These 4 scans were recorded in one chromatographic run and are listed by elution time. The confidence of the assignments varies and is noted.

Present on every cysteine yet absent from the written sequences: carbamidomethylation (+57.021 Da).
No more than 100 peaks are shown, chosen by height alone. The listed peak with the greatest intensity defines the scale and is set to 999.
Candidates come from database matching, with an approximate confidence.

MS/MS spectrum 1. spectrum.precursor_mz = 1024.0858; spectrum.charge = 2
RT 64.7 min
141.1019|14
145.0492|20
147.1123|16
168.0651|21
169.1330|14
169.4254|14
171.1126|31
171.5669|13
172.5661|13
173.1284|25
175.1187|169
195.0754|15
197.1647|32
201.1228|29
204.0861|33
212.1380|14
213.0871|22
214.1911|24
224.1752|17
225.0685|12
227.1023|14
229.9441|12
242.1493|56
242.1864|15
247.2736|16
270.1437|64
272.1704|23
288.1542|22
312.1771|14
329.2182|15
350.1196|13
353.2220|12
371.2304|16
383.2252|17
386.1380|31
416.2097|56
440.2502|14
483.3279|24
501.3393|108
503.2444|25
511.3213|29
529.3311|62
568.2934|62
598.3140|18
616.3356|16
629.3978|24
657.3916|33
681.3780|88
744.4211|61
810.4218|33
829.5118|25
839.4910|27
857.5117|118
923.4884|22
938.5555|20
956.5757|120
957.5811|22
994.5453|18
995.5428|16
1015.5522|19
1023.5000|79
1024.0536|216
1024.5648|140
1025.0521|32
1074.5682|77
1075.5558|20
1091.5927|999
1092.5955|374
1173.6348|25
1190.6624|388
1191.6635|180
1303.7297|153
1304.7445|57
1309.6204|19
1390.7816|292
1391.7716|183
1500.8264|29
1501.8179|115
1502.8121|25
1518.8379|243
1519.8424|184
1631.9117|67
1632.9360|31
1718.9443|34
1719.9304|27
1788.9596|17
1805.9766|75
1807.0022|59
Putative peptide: KISSIQSIVPALEIANAHR - firm
Precursor error: -0.7 ppm
Intensity explained: 77%
Matched peaks: 1091.5927 = y10, 1190.6624 = y11, 1092.5955 = y10 M+1, 1390.7816 = y13, 1518.8379 = y14, 1519.8424 = y14 M+1, 1191.6635 = y11 M+1, 175.1187 = y1, 1303.7297 = y12, 956.5757 = b9, 857.5117 = b8, 1501.8179 = y14-17, 501.3393 = a5, 681.3780 = y6, 1074.5682 = y10-17, 1805.9766 = y17, 1631.9117 = y15, 270.1437 = int(ISS-18), 568.2934 = y5, 529.3311 = b5, 744.4211 = b7, 1304.7445 = y12 M+1, 242.1493 = int(IQ), 416.2097 = int(SSIQ), 1718.9443 = y16, 810.4218 = y7, 657.3916 = b6, 511.3213 = b5-18, 201.1228 = int(IS), 1500.8264 = y14-18, 839.4910 = b8-18, 829.5118 = a8, 1173.6348 = y11-17, 1502.8121 = y14-17 M+1, 173.1284 = int(IS-28), 214.1911 = a2, 629.3978 = a6, 288.1542 = int(ISS), 957.5811 = b9 M+1, 938.5555 = b9-18, 994.5453 = y9, 224.1752 = b2-18, 1788.9596 = y17-17, 995.5428 = y9 M+1, 329.2182 = b3, 242.1864 = b2, 312.1771 = y2

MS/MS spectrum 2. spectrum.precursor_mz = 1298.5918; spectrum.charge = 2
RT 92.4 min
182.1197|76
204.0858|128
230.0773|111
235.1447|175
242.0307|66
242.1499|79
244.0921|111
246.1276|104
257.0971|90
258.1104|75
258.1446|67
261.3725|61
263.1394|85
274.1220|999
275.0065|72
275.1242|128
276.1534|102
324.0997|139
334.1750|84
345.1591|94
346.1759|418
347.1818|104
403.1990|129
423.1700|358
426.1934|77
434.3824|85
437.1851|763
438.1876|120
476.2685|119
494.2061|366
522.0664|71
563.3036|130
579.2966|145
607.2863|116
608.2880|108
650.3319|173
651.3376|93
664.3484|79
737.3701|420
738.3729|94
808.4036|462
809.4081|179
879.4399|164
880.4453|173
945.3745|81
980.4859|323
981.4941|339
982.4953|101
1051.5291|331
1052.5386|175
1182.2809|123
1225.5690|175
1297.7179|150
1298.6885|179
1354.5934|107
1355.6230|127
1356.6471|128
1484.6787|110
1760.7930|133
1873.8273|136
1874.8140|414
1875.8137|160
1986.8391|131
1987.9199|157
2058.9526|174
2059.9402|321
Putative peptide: LCYVALDFEQEM(+15.99)AMAASSSSLEK - fair or LCYVALDFEQEMAM(+15.99)AASSSSLEK - speculative
Matched peaks under the best match: 274.1220 = b2, 437.1851 = b3, 808.4036 = y8, 737.3701 = y7, 494.2061 = int(CYVA), 423.1700 = int(CYV), 809.4081 = y8 M+1, 880.4453 = y9 M+1, 650.3319 = y6, 879.4399 = y9, 579.2966 = a5, 563.3036 = y5, 275.1242 = b2 M+1, 438.1876 = b3 M+1, 476.2685 = y4, 607.2863 = b5, 246.1276 = a2, 276.1534 = y2, 738.3729 = y7 M+1, 345.1591 = int(AMAA), 651.3376 = y6 M+1, 334.1750 = int(YVA), 258.1446 = y2-18

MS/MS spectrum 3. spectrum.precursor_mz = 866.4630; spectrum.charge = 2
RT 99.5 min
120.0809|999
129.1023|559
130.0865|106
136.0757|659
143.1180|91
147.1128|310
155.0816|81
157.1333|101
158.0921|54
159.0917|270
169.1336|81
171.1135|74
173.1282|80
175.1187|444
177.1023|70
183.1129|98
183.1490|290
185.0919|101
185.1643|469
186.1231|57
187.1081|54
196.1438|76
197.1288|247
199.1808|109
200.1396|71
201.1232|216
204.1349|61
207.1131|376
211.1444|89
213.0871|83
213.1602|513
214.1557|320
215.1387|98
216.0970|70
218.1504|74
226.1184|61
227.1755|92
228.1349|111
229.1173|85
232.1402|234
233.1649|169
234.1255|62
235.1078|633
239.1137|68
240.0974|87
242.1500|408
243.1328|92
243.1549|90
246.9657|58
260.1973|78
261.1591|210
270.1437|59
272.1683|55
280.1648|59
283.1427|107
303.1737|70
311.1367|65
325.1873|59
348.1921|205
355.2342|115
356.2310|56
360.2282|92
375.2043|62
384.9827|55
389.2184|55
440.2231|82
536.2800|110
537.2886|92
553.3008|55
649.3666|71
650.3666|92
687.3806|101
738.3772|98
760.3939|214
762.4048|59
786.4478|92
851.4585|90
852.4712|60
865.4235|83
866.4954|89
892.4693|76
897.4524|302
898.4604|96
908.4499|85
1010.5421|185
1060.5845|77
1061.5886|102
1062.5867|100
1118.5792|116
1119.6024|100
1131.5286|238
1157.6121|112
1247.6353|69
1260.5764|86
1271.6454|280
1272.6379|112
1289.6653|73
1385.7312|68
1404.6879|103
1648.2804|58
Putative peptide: SFLINFIHTLENQR - firm
Precursor error: +0.6 ppm
Intensity explained: 28%
Matched peaks: 120.0809 = imm. F, 235.1078 = b2, 175.1187 = y1, 207.1131 = a2, 897.4524 = y7, 1271.6454 = y10, 760.3939 = y6, 348.1921 = b3, 1010.5421 = y8, 1272.6379 = y10 M+1, 1157.6121 = y9, 898.4604 = y7 M+1, 440.2231 = y7-18^2, 303.1737 = y2, 375.2043 = int(INF), 158.0921 = y1-17

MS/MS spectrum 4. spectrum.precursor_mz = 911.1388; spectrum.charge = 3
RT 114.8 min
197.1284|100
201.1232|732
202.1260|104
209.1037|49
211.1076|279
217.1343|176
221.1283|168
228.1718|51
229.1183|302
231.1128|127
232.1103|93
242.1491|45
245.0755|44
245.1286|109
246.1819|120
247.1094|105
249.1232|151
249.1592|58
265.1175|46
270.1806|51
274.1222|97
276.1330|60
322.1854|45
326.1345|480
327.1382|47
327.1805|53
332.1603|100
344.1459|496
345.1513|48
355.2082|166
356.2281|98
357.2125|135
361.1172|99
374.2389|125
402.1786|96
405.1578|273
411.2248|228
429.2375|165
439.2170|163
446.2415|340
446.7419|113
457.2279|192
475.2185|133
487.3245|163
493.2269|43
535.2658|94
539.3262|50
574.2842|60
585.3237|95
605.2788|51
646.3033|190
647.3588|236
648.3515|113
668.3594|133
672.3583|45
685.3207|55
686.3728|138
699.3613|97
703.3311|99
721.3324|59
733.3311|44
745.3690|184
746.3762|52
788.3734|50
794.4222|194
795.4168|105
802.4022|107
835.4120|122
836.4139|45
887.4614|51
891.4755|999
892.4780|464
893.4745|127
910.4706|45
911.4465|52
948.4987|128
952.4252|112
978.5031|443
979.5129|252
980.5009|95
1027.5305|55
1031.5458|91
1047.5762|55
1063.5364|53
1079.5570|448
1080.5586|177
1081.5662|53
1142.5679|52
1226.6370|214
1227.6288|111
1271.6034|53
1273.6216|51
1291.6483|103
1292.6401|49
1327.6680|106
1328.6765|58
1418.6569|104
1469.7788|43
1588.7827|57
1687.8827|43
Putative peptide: EVDIYTVKVEDLTFTSPFCLQVK - firm
Precursor error: +4.4 ppm
Intensity explained: 75%
Matched peaks: 891.4755 = y7, 201.1232 = a2, 344.1459 = b3, 326.1345 = b3-18, 892.4780 = y7 M+1, 1079.5570 = y9, 978.5031 = y8, 446.2415 = y7^2, 229.1183 = b2, 211.1076 = b2-18, 405.1578 = int(PFC), 979.5129 = y8 M+1, 647.3588 = y5, 1226.6370 = y10, 794.4222 = y6, 457.2279 = b4, 646.3033 = int(PFCLQ), 745.3690 = int(PFCLQV), 1080.5586 = y9 M+1, 217.1343 = int(PF-28), 221.1283 = int(TF-28), 429.2375 = a4, 439.2170 = b4-18, 487.3245 = y4, 249.1232 = int(TF), 357.2125 = y3-17, 948.4987 = b8, 893.4745 = y7 M+2, 231.1128 = int(TF-18), 374.2389 = y3, 246.1819 = y2, 446.7419 = y7^2 M+1, 245.1286 = int(PF), 802.4022 = b7-18, 1327.6680 = y11, 247.1094 = int(YT-18), 202.1260 = a2 M+1, 1291.6483 = b11, 332.1603 = int(SPF), 703.3311 = b6-18, 356.2281 = y3-18, 274.1222 = int(CL), 402.1786 = int(CLQ), 721.3324 = b6, 1328.6765 = y11 M+1, 1047.5762 = b9, 1081.5662 = y9 M+2, 746.3762 = int(PFCLQV) M+1, 228.1718 = y2-18, 1273.6216 = b11-18, 345.1513 = b3 M+1, 327.1382 = b3-18 M+1, 265.1175 = int(YT), 242.1491 = int(LQ), 245.0755 = int(ED), 493.2269 = int(DIYT)

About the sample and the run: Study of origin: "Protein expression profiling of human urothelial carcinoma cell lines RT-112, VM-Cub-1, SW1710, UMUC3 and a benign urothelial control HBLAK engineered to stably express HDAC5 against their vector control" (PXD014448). The sample under study is from Homo sapiens. The study examines how stable lentiviral overexpression of HDAC5 changes the proteome of four urothelial carcinoma cell lines (RT112, VM-Cub-1, SW1710, UM-UC-3), each compared with its vector-only control. A benign immortalized urothelial cell line (HBLAK) with vector only was included as a non-cancerous reference. Conditions of this sample: strain: SW1710; material: cultured cells; genotype: HDAC5 overexpression (lentiviral); health: urothelial carcinoma; medium: DMEM GlutaMAX with 10% fetal calf serum. The digesting enzyme was trypsin. Precursors were fragmented using HCD; instrument: Q Exactive.